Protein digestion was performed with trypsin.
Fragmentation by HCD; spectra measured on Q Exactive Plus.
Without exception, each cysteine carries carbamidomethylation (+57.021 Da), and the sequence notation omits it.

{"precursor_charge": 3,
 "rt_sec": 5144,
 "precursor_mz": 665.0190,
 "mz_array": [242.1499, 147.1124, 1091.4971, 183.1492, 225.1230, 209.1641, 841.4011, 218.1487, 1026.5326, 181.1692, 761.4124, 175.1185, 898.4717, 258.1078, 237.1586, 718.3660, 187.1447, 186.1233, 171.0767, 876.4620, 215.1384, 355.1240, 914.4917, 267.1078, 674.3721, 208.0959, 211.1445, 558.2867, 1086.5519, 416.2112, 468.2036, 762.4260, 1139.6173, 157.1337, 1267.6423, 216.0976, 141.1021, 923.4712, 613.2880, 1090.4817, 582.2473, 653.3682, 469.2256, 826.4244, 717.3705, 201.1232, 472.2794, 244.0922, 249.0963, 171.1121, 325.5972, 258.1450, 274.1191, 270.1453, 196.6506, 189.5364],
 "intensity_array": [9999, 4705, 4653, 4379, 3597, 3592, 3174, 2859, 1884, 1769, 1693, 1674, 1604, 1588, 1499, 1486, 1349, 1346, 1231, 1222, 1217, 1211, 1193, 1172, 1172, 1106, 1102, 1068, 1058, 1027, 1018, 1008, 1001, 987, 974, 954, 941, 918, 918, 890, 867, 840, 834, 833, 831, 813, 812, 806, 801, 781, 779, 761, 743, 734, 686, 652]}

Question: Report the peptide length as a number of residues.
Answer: Length: 17 residues.

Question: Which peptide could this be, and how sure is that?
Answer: LQENLQQLQHSTNQLAK
Chance of being right: 99%

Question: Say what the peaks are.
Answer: 147.11 y1; 201.12 y2-NH3; 218.15 y2; 225.12 b2-NH3; 242.15 b2; 468.20 b4-NH3; 674.37 y6; 761.41 y7; 876.46 y15^2; 898.47 y8; 1026.53 y9; 1139.62 y10

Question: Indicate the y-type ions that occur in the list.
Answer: y1, y2, y6, y7, y8, y9, y10 and y15.

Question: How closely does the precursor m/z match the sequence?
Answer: The m/z calculates to 665.0202, so the error is -1.8 ppm.